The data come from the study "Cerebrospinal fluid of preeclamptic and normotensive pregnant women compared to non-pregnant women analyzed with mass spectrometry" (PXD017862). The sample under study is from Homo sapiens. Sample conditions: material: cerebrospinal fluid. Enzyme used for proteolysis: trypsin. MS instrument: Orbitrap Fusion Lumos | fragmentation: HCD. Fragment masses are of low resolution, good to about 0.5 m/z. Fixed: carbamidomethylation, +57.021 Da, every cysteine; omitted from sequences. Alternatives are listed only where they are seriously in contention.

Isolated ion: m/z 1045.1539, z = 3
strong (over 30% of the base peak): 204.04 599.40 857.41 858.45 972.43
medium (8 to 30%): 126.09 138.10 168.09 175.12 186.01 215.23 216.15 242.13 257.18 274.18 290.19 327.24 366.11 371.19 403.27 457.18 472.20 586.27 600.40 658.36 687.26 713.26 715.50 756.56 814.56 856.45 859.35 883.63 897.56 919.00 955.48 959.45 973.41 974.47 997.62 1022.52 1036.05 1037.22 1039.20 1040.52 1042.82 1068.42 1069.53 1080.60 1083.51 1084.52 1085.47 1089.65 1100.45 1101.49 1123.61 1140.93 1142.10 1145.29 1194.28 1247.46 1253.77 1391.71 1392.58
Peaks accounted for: 175.12 -> y1, 290.19 -> y2, 403.27 -> y3, 599.40 -> y5, 856.45 -> y7, 1100.45 -> y9, 1247.46 -> y10, 1391.71 -> y12, 242.13 -> b2, 371.19 -> b3, 472.20 -> b4, 972.43 -> b8, 1085.47 -> b9, 814.56 -> b14(2+), 1083.51 -> y9-NH3, 955.48 -> b8-NH3, 1039.20 -> p-H2O(3+), 600.40 -> y5+i, 973.41 -> b8+i, 1392.58 -> y12+i
Proposed sequence: LQETSNWLLSQQQADGSFQ[Deamidated]DPCPVLDR (low, 50%)